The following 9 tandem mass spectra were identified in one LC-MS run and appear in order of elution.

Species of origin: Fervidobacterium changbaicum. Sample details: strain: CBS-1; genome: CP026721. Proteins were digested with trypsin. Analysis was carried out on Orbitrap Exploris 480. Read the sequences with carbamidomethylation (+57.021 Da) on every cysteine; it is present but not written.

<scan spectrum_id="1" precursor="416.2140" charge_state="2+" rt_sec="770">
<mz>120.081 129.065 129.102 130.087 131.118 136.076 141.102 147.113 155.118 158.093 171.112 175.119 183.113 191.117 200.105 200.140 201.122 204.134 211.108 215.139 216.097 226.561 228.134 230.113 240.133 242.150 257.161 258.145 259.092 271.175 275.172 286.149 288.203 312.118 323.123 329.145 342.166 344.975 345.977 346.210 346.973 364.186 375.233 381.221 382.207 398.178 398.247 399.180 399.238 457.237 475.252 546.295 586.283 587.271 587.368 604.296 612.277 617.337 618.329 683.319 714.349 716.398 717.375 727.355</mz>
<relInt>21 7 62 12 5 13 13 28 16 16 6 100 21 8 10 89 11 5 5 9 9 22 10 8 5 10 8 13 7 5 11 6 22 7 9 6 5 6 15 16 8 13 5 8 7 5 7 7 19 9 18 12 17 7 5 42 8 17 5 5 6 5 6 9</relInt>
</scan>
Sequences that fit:
#1 NIEEAQK	secure
Monoisotopic mass: 830.4134 Da; Neutral mass: 830.413 Da
Explained peaks:
  129.102 y_1-H2O+
  130.087 y_1-NH3+
  147.113 y_1+
  200.140 a_2+
  211.108 b_2-NH3+
  228.134 b_2+
  257.161 y_2-H2O+
  258.145 y_2-NH3+
  275.172 y_2+
  329.145 int. EAQ
  346.210 y_3+
  457.237 y_4-H2O+
  475.252 y_4+
  586.283 y_5-H2O+
  587.271 y_5-NH3+
  604.296 y_5+
  717.375 y_6+

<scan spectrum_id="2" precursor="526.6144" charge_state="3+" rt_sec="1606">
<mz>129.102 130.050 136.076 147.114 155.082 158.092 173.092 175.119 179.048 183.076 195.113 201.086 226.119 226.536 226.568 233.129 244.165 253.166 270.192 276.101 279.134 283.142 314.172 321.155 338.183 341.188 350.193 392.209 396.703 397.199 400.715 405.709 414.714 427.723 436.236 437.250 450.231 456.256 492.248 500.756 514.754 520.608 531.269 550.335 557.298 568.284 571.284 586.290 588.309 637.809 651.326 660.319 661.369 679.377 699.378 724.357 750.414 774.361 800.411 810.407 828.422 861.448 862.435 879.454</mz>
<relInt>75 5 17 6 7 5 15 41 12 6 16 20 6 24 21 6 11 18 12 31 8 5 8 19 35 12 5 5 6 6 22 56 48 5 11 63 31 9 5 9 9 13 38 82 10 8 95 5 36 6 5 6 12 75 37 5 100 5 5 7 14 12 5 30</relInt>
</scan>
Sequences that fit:
#1 IREGDKEAELVYR	secure
Monoisotopic mass: 1576.8209 Da; Neutral mass: 1576.821 Da
Explained peaks:
  136.076 immonium Y
  158.092 y_1-NH3+
  173.092 int. EA-CO
  175.119 y_1+
  183.076 int. EA-H2O
  201.086 int. EA
  253.166 b_2-NH3+
  270.192 b_2+
  314.172 int. AEL
  321.155 y_2-NH3+
  338.183 y_2+
  341.188 b_6-H2O++
  350.193 b_6++
  405.709 b_7-H2O++
  414.714 b_7++
  437.250 y_3+
  450.231 b_8++
  456.256 b_4+
  514.754 b_9++
  520.608 p-H2O+++
  550.335 y_4+
  571.284 b_5+
  661.369 y_5-H2O+
  679.377 y_5+
  699.378 b_6+
  724.357 y_12-NH3++
  750.414 y_6+
  810.407 b_7-H2O+
  828.422 b_7+
  861.448 y_7-H2O+
  862.435 y_7-NH3+
  879.454 y_7+

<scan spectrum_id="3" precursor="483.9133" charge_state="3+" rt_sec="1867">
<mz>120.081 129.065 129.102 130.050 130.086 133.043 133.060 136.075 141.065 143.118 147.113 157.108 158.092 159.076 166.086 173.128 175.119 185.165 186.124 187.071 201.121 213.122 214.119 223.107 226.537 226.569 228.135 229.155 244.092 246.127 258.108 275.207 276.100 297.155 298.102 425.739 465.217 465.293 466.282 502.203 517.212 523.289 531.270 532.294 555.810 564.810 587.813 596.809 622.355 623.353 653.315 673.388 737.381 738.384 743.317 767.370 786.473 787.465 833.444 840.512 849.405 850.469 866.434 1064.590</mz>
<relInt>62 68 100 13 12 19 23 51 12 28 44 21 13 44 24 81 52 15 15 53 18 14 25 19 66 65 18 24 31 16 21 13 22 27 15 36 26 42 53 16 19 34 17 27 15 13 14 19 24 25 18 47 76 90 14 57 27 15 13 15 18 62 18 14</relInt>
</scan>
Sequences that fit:
#1 AGEEGGVLDVTM[+15.9949]KK	secure
Monoisotopic mass: 1448.7181 Da; Neutral mass: 1448.718 Da
Explained peaks:
  129.065 b_2+
  129.102 y_1-H2O+
  130.086 y_1-NH3+
  147.113 y_1+
  214.119 int. GGV
  244.092 int. EGG
  258.108 b_3+
  275.207 y_2+
  425.739 y_7++
  523.289 y_4+
  532.294 y_10++
  587.813 y_11-H2O++
  596.809 y_11++
  622.355 y_5+
  673.388 y_6-CH4SO+
  737.381 y_6+
  786.473 y_7-CH4SO+
  833.444 y_7-NH3+
  850.469 y_7+

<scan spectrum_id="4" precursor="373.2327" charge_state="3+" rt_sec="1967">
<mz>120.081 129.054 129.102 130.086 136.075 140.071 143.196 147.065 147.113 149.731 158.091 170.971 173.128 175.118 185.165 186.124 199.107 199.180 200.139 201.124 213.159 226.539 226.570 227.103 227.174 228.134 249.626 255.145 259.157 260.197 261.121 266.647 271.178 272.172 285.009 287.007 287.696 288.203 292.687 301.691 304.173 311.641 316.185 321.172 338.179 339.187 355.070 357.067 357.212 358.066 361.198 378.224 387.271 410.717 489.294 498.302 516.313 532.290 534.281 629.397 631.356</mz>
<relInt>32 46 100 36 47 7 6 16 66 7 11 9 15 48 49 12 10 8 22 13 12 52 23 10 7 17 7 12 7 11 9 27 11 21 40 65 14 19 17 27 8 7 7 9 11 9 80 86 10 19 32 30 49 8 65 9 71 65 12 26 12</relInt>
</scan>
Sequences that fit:
#1 RFGKLEVLR	secure
Monoisotopic mass: 1116.6768 Da; Neutral mass: 1116.676 Da
Explained peaks:
  120.081 immonium F
  158.091 y_1-NH3+
  175.118 y_1+
  271.178 y_2-NH3+
  288.203 y_2+
  292.687 b_5-H2O++
  301.691 b_5++
  304.173 b_2+
  361.198 b_3+
  387.271 y_3+
  489.294 b_4+
  498.302 y_4-H2O+
  516.313 y_4+
  629.397 y_5+

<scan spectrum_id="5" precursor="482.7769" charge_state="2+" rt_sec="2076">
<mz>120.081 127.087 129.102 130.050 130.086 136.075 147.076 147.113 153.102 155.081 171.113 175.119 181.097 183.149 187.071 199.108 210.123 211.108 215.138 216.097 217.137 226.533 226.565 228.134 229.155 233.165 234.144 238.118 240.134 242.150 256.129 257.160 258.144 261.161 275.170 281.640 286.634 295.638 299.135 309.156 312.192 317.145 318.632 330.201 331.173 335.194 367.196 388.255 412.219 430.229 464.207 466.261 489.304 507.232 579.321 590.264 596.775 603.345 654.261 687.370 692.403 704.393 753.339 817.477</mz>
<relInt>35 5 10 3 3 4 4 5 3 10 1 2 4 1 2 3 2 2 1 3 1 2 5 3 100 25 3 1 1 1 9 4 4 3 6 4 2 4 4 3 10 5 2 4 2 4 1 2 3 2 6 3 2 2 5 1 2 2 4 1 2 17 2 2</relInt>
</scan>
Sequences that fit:
#1 FITNTIQK	secure
Monoisotopic mass: 963.5389 Da; Neutral mass: 963.539 Da
Explained peaks:
  120.081 immonium F
  129.102 y_1-H2O+
  130.086 y_1-NH3+
  147.113 y_1+
  233.165 a_2+
  257.160 y_2-H2O+
  258.144 y_2-NH3+
  261.161 b_2+
  275.170 y_2+
  299.135 int. TNT-H2O
  317.145 int. TNT
  388.255 y_3+
  430.229 int. ITNT
  489.304 y_4+
  603.345 y_5+
  687.370 y_6-NH3+
  704.393 y_6+
  817.477 y_7+
Apparently also in the isolation window: TGHGPGM[+15.9949]VIIMTSK (3+, m/z 482.25): y_2+ 234.144, y_3+ 335.194, b_6+ 507.232, y_5+ 579.321, y_6+ 692.403, b_8+ 753.339

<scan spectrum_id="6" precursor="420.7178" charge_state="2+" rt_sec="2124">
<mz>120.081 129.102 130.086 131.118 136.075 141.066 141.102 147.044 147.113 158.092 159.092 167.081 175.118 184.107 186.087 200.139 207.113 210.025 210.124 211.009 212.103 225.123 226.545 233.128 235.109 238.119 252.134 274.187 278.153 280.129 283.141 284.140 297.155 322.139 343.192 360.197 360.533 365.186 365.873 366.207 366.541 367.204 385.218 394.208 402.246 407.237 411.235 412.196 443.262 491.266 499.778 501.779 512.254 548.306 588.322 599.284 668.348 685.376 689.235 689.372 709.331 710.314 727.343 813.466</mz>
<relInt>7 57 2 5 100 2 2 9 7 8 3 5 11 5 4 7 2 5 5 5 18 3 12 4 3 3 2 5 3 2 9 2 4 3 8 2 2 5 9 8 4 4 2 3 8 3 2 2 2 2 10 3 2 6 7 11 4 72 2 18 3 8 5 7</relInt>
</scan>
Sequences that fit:
#1 IQSFSMK	probable
Monoisotopic mass: 839.4211 Da; Neutral mass: 839.421 Da
Explained peaks:
  120.081 immonium F
  129.102 y_1-H2O+
  130.086 y_1-NH3+
  147.113 y_1+
  225.123 b_2-NH3+
  278.153 y_2+
  365.186 y_3+
  512.254 y_4+
  599.284 y_5+
  709.331 y_6-H2O+
  710.314 y_6-NH3+
  727.343 y_6+

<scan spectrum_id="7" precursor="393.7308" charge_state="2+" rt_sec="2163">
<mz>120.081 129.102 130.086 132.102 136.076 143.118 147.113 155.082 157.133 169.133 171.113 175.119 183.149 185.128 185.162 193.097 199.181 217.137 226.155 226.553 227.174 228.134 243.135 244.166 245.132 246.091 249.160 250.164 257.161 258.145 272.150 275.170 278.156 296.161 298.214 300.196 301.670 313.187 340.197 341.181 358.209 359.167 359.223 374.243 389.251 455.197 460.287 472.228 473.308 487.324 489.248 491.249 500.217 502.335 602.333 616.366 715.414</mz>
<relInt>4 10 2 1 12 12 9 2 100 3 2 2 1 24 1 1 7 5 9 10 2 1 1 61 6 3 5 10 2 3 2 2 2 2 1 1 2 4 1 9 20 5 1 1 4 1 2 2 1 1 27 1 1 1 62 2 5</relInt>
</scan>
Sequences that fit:
#1 ALLMNPK	secure
Monoisotopic mass: 785.4469 Da; Neutral mass: 785.447 Da
Explained peaks:
  129.102 y_1-H2O+
  130.086 y_1-NH3+
  147.113 y_1+
  157.133 a_2+
  185.128 b_2+
  199.181 int. LL-CO
  217.137 int. LM-CO
  226.155 y_2-H2O+
  227.174 int. LL
  244.166 y_2+
  245.132 int. LM
  246.091 int. MN
  298.214 b_3+
  301.670 y_5++
  340.197 y_3-H2O+
  341.181 y_3-NH3+
  358.209 y_3+
  489.248 y_4+
  602.333 y_5+
  715.414 y_6+

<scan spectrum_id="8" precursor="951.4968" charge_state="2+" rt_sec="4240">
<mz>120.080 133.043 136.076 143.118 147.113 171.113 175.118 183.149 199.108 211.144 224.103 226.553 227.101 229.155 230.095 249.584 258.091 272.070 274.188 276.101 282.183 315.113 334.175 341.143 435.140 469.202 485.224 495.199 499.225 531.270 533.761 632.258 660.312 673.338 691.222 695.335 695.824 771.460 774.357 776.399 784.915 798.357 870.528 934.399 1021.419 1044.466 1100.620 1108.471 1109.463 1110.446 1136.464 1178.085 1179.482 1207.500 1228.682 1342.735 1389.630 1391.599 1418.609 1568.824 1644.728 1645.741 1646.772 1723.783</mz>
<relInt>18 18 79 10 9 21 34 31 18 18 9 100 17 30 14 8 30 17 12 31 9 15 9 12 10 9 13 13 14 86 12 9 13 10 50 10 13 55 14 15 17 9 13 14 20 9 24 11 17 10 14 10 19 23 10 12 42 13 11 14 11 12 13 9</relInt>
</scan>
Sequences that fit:
#1 AVYPENGATEVPVDVTLK	probable
Monoisotopic mass: 1900.9782 Da; Neutral mass: 1900.979 Da
Explained peaks:
  136.076 immonium Y
  143.118 a_2+
  147.113 y_1+
  171.113 b_2+
  334.175 b_3+
  341.143 int. PEN
  469.202 int. PENGA
  771.460 y_7+
  776.399 y_15-NH3++
  784.915 y_15++
  870.528 y_8+
  1100.620 y_10+
  1228.682 y_12+
  1342.735 y_13+
  1568.824 y_15+

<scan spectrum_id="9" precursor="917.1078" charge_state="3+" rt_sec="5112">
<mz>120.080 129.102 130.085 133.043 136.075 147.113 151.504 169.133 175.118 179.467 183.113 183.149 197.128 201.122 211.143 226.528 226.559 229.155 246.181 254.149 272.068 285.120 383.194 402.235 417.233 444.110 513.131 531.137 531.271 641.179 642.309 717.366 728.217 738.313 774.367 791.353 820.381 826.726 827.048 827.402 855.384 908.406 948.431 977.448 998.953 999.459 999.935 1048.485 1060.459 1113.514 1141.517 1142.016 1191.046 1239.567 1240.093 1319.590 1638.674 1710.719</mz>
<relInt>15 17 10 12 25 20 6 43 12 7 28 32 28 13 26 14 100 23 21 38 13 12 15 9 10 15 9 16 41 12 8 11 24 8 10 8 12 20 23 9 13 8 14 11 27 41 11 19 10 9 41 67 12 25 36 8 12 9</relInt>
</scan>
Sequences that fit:
#1 LSAPVGEVTWAGDWERYDNDEIVK	secure
Monoisotopic mass: 2748.3031 Da; Neutral mass: 2748.302 Da
Explained peaks:
  129.102 y_1-H2O+
  130.085 y_1-NH3+
  136.075 immonium Y
  147.113 y_1+
  183.113 b_2-H2O+
  201.122 b_2+
  229.155 y_2-NH3+
  246.181 y_2+
  254.149 b_3-H2O+
  383.194 int. PVGE
  717.366 y_6+
  791.353 y_12++
  826.726 y_21+++
  855.384 y_14++
  948.431 y_15++
  977.448 y_8-H2O+
  998.953 y_16++
  999.459 y_16++ M+1
  1048.485 y_17++
  1141.517 y_19++
  1142.016 y_19++ M+1
  1191.046 y_20++
  1239.567 y_21++